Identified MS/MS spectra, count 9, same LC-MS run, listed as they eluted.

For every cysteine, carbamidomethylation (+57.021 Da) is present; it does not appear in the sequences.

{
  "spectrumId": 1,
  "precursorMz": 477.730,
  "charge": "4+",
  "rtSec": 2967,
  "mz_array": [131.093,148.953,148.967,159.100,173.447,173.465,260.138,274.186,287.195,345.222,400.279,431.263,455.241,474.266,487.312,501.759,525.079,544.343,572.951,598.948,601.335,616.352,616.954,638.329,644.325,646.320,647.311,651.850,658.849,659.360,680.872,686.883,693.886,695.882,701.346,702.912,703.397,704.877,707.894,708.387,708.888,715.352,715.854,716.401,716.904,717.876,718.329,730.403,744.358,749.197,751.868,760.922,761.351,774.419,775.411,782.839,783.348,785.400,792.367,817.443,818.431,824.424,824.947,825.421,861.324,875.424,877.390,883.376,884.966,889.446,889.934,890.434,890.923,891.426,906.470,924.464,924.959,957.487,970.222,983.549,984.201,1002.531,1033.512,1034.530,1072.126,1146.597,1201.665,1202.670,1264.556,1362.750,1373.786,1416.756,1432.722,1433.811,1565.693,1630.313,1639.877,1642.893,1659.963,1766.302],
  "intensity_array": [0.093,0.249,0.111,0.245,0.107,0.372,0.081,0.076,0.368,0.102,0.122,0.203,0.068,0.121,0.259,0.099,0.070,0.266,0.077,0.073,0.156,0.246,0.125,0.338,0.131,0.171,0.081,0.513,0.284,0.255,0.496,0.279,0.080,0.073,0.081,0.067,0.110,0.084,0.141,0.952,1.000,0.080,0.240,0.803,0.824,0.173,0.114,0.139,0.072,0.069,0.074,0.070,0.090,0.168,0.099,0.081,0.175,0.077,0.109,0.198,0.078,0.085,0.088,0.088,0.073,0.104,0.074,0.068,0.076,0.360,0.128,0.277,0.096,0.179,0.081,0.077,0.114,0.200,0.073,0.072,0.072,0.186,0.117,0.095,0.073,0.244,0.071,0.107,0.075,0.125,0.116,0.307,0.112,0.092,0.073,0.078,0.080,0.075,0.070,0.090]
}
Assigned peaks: z1 at 131.09, z7 at 792.37, z13++ at 718.33, z14++ at 782.84, c3 at 274.19, c4 at 345.22, c5 at 474.27, c7 at 646.32, c8 at 761.35, c9 at 889.45, c10 at 1002.53, c10++ at 501.76, c13++ at 644.33, c14++ at 701.35, c15++ at 751.87, z14+H at 1565.69
Top hit: KGAAEDGDKLDIGNTEM(+15.99)K
Match confidence: high, 90%

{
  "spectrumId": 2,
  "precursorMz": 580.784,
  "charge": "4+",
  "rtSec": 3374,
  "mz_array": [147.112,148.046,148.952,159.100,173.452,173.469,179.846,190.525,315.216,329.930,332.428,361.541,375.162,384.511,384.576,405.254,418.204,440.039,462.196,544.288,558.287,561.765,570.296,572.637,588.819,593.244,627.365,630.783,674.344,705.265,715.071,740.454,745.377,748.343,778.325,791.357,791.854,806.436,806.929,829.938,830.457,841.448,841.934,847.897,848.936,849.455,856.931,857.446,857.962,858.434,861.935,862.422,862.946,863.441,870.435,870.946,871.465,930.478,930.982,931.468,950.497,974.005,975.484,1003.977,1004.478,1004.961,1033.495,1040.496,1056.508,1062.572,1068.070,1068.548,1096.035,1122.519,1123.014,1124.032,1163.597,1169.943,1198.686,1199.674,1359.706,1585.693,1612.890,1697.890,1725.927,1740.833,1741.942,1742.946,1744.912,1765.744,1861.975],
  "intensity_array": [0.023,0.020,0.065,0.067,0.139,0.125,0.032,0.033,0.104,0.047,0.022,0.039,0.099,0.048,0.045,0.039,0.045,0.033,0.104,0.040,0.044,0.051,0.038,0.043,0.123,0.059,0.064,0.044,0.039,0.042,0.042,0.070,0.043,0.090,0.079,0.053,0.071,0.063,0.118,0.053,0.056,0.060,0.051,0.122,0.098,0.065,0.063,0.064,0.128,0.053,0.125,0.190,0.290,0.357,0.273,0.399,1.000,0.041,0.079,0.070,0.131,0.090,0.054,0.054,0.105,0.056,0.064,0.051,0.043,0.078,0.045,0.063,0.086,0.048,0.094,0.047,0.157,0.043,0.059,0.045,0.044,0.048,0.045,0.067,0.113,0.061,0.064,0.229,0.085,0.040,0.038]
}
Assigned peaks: y1 at 147.11, z3 at 315.22, z6 at 627.37, z7 at 740.45, z10 at 1062.57, z11++ at 588.82, z17++ at 930.48, z18++ at 974.01, z22++ at 1124.03, c5 at 375.16, c6 at 462.20, c7 at 593.24, c9 at 778.33, c16++ at 791.36, c17++ at 847.90, c20++ at 1003.98, c22++ at 1096.04, c16++ iso1 at 791.85, z17++ iso1 at 930.98, c20++ iso1 at 1004.48
Top hit: GGGEGSMANRPNNANHLSPQALK
Match confidence: very high, 99%

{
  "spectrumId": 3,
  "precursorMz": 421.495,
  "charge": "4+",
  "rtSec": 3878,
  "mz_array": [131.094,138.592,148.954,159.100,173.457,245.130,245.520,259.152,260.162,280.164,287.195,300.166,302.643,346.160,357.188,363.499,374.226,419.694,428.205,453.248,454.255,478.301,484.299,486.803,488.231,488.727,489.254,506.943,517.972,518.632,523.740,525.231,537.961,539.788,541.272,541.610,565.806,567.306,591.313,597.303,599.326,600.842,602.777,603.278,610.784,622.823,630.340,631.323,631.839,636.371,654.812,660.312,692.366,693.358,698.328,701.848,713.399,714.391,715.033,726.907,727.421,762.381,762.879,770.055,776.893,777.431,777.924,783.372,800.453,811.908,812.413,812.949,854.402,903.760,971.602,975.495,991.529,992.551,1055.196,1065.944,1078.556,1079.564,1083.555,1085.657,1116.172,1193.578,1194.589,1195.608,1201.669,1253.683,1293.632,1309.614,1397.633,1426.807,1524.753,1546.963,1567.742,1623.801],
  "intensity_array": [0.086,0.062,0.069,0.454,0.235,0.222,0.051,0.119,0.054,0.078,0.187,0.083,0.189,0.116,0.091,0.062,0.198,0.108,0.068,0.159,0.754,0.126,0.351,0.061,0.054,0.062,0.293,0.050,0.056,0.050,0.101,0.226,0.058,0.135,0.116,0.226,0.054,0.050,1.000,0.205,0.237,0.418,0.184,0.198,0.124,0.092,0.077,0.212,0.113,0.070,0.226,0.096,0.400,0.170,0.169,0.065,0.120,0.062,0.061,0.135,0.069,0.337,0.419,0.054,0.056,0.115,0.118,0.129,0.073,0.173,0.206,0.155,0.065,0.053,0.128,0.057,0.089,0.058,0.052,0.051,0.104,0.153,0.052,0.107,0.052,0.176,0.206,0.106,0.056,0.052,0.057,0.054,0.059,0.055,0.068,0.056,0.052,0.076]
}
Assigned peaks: z1 at 131.09, z3 at 259.15, z5 at 484.30, z6 at 599.33, z6++ at 300.17, z7++ at 357.19, z13++ at 726.91, c8 at 971.60, c9 at 1085.66, c10++ at 600.84, c14+++ at 518.63, z3+H at 260.16
Top hit: ITRPLLLM(+15.99)NDKPAGK
Match confidence: high, 90%

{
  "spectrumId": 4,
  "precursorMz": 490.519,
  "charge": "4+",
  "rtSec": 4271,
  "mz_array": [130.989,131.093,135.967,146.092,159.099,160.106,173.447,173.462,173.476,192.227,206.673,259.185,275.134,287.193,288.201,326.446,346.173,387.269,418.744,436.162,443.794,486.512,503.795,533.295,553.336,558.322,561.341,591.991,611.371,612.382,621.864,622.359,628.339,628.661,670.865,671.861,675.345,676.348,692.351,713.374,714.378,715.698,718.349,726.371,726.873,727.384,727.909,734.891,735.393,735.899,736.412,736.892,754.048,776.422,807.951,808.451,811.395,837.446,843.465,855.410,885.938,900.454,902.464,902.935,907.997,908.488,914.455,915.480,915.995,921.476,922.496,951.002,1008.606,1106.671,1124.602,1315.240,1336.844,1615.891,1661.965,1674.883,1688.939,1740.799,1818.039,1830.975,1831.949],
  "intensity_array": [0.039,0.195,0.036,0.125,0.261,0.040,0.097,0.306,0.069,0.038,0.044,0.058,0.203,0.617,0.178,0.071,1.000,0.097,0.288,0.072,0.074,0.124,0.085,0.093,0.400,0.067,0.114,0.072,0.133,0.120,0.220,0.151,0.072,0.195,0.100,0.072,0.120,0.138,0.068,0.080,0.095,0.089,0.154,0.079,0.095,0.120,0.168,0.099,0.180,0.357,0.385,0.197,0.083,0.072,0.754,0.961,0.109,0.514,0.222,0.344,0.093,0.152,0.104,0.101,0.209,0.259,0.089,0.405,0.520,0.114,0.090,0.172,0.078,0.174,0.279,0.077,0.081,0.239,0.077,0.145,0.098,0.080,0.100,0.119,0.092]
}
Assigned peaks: z1 at 131.09, z2 at 287.19, z5 at 611.37, z7++ at 418.74, z9++ at 503.80, z10++ at 553.34, z11++ at 621.86, z14++ at 807.95, z15++ at 843.47, z16++ at 908.00, c1 at 146.09, c2 at 275.13, c3 at 346.17, c6 at 718.35, c7 at 855.41, c10 at 1124.60, c12++ at 675.35, c15++ at 837.45, c16++ at 915.48, z2+H at 288.20, z3+H at 387.27, z5+H at 612.38, z10+H at 1106.67, z14++ iso1 at 808.45
Top hit: QEAFPQHVLGQPQPVRK
Match confidence: very high, 99%

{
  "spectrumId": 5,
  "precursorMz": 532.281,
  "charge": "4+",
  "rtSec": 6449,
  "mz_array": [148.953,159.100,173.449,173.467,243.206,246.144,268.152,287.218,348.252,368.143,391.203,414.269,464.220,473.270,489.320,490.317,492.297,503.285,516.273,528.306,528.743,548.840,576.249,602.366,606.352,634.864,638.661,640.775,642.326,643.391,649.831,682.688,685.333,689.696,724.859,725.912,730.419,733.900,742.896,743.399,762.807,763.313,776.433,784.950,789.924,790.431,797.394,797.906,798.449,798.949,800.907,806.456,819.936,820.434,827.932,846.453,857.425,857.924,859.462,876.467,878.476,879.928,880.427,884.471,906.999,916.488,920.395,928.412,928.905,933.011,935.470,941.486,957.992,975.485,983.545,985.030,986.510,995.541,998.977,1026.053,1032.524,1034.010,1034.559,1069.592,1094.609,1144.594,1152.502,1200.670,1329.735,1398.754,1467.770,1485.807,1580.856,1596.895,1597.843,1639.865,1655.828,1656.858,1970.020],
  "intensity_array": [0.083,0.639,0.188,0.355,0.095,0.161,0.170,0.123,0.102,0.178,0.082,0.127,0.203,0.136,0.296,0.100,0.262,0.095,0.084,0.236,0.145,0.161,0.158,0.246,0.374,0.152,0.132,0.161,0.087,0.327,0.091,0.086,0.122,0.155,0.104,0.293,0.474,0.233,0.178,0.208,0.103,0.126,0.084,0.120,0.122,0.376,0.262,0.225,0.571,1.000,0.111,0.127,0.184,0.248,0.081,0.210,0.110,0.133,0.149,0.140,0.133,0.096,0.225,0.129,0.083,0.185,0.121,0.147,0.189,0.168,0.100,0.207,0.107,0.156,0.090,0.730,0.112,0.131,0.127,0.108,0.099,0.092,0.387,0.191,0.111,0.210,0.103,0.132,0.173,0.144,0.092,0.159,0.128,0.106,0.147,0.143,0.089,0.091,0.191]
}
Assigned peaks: z1 at 159.10, z3 at 414.27, z4 at 528.31, z7++ at 464.22, z8++ at 528.74, z11++ at 685.33, z14++ at 827.93, z15++ at 884.47, z16++ at 941.49, c2 at 246.14, c4 at 473.27, c11 at 1200.67, c15++ at 857.43, c16++ at 935.47, c17++ at 985.03, c15++ iso1 at 857.92
Top hit: VENLLATSLLEM(+15.99)DHNRVR
Match confidence: very high, 98%

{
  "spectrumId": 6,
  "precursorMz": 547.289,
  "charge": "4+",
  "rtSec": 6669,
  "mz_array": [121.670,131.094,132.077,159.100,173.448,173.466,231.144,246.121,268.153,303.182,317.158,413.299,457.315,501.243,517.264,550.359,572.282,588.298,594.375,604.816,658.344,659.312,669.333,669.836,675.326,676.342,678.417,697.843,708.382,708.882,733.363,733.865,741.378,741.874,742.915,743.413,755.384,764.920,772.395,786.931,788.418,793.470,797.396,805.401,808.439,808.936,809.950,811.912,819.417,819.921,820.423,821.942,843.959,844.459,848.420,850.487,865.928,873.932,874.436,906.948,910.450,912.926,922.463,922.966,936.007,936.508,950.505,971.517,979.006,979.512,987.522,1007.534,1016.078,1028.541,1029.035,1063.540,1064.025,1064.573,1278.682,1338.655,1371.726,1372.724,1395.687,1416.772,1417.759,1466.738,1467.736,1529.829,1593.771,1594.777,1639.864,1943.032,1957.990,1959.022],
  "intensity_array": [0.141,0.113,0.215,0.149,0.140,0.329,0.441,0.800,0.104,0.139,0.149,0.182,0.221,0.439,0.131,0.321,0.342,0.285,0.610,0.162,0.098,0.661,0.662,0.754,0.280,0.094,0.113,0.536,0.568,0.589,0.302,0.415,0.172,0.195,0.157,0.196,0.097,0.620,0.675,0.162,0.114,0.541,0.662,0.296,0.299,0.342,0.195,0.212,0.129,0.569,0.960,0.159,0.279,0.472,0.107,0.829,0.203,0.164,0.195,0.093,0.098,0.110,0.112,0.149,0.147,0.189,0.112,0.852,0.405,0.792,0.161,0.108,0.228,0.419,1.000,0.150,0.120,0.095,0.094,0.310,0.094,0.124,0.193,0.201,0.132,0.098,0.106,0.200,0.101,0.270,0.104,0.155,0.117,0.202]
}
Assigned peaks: y5 at 517.26, y6 at 588.30, y7 at 675.33, y8 at 788.42, z1 at 131.09, z2 at 246.12, z3 at 317.16, z5 at 501.24, z6 at 572.28, z7 at 659.31, z8 at 772.40, z11++ at 604.82, z12++ at 669.33, z13++ at 697.84, z14++ at 733.36, z15 at 1593.77, z15++ at 797.40, z16++ at 865.93, z17++ at 922.46, z18++ at 979.01, z19++ at 1028.54, c1 at 132.08, c2 at 231.14, c4 at 457.32, c5 at 594.38, c7 at 793.47, c8 at 850.49, c11 at 1278.68, c12++ at 708.38, c13++ at 764.92, c14++ at 808.44, c15++ at 843.96, c17++ at 936.01, c18++ at 971.52, c19++ at 1029.04, z13+H at 1395.69, z15+H at 1594.78, z12++ iso1 at 669.84, c12++ iso1 at 708.88, z14++ iso1 at 733.87, c14++ iso1 at 808.94, c15++ iso1 at 844.46, z17++ iso1 at 922.97, c17++ iso1 at 936.51, z18++ iso1 at 979.51
Top hit: NVLLHQAGEIWHISASPADK
Match confidence: very high, 99%

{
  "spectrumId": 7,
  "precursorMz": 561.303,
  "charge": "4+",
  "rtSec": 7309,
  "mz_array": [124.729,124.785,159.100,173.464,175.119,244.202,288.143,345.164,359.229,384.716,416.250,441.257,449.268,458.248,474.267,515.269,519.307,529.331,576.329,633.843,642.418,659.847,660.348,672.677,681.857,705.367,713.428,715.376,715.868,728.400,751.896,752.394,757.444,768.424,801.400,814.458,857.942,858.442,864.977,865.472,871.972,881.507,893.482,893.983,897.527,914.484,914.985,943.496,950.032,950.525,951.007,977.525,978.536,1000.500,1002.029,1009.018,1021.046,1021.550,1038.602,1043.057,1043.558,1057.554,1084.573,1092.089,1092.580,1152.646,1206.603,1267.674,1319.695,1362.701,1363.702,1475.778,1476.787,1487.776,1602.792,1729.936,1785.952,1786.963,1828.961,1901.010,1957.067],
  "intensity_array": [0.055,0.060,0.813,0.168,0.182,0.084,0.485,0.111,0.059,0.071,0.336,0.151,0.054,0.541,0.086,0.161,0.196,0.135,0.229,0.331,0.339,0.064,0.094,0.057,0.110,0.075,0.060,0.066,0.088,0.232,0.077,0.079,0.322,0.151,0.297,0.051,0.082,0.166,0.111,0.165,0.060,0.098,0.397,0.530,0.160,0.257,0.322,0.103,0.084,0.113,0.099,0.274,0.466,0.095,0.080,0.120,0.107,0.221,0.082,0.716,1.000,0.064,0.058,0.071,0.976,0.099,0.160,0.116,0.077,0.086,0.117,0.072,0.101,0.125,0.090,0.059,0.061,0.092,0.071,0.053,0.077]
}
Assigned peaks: y1 at 175.12, y4 at 474.27, y8 at 897.53, y17 at 1901.01, z1 at 159.10, z2 at 288.14, z3 at 345.16, z4 at 458.25, z5 at 515.27, z7 at 768.42, z7++ at 384.72, z8 at 881.51, z8++ at 441.26, z9++ at 519.31, z10++ at 576.33, z11++ at 633.84, z12++ at 715.38, z14++ at 801.40, z15++ at 857.94, z16++ at 914.48, z18++ at 1000.50, c2 at 244.20, c3 at 359.23, c4 at 416.25, c5 at 529.33, c6 at 642.42, c7 at 757.44, c9 at 977.53, c11 at 1206.60, c12 at 1362.70, c12++ at 681.86, c13 at 1475.78, c15++ at 864.98, c16 at 1785.95, c16++ at 893.48, c17++ at 950.03, c18++ at 978.54, c19++ at 1043.06, z13+H at 1487.78, z14+H at 1602.79, z16+H at 1828.96, z15++ iso1 at 858.44, c15++ iso1 at 865.47, c16++ iso1 at 893.98, z16++ iso1 at 914.99, c19++ iso1 at 1043.56, c12 iso1 at 1363.70, c13 iso1 at 1476.79, c16 iso1 at 1786.96
Top hit: ILDGLLDGYDNRLRPGLGER
Match confidence: very high, 99%

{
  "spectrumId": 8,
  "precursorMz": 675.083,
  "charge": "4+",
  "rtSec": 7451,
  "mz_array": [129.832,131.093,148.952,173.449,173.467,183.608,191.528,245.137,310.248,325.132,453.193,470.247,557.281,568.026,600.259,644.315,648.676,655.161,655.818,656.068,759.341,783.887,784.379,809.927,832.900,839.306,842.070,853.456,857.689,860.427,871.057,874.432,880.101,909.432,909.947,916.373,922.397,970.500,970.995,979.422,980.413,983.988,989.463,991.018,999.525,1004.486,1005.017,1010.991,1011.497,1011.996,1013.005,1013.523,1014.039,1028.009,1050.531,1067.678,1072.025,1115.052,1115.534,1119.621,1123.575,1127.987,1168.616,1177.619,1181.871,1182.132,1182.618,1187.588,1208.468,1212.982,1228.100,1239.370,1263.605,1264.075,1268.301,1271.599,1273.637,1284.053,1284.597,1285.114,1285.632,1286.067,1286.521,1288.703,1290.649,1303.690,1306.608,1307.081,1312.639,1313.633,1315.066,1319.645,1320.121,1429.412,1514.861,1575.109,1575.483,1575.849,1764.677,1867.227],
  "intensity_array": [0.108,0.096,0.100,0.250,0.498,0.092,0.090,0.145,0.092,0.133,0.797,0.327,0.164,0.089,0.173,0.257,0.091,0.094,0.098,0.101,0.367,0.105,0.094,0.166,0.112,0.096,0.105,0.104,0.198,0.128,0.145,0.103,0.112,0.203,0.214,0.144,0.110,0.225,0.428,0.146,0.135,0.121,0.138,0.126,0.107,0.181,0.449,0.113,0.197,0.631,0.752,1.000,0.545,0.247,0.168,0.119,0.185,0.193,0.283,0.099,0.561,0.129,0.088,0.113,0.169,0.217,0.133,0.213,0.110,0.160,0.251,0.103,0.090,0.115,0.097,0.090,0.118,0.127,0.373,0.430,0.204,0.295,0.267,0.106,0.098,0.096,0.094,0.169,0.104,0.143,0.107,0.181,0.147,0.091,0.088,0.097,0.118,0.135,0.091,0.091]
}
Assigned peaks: z1 at 131.09, z2 at 245.14, z4 at 470.25, z5 at 557.28, z6 at 644.32, z7 at 759.34, z8 at 922.40, z9 at 979.42, z15++ at 832.90, z20++ at 1123.58, z22++ at 1187.59, c2 at 325.13, c4 at 453.19, c5 at 600.26, c7 at 784.38, c14++ at 809.93, c17++ at 970.50, c18++ at 1028.01, c20++ at 1115.05, c23++ at 1284.60, c17++ iso1 at 971.00
Top hit: FCGAFAILHVRDITTGYDSSQPNK
Match confidence: very high, 99%

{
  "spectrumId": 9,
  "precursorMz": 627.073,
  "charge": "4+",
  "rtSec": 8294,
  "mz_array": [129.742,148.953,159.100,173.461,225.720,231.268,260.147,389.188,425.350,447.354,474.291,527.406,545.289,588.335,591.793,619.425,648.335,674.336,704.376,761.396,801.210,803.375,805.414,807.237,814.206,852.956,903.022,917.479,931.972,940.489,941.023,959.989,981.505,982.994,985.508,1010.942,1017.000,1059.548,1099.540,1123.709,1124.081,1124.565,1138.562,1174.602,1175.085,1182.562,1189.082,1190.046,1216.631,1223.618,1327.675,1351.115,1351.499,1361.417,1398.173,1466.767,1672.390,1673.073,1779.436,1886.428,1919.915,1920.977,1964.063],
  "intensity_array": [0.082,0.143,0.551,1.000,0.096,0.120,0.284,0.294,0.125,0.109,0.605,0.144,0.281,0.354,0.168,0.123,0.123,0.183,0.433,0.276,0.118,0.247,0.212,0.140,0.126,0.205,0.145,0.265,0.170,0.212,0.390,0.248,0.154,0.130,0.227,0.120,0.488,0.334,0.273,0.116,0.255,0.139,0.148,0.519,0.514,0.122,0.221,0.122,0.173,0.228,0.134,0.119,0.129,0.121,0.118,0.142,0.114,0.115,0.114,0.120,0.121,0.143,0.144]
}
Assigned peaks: z1 at 159.10, z2 at 260.15, z3 at 389.19, z4 at 545.29, z5 at 674.34, z6 at 803.38, z11++ at 704.38, z12++ at 761.40, z15++ at 959.99, z16++ at 1017.00, c4 at 474.29, c5 at 588.34, c8 at 985.51, c9 at 1099.54, c16++ at 981.51, c17++ at 1059.55, c18++ at 1124.08, c19++ at 1174.60
Top hit: LTLENFYSNLILQHEERETR
Match confidence: very high, 99%

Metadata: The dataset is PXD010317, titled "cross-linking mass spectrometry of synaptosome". Taxonomy: Mus musculus. The sample: run type: fraction series; strain: C57BL/6; material: hippocampus; extract: synaptosome fraction; treatment: DSSO cross-linking; fraction: SCX fraction 18. Proteins were subjected to digestion with trypsin. Fragmentation was carried out by ETD, with LTQ Orbitrap Elite as the instrument.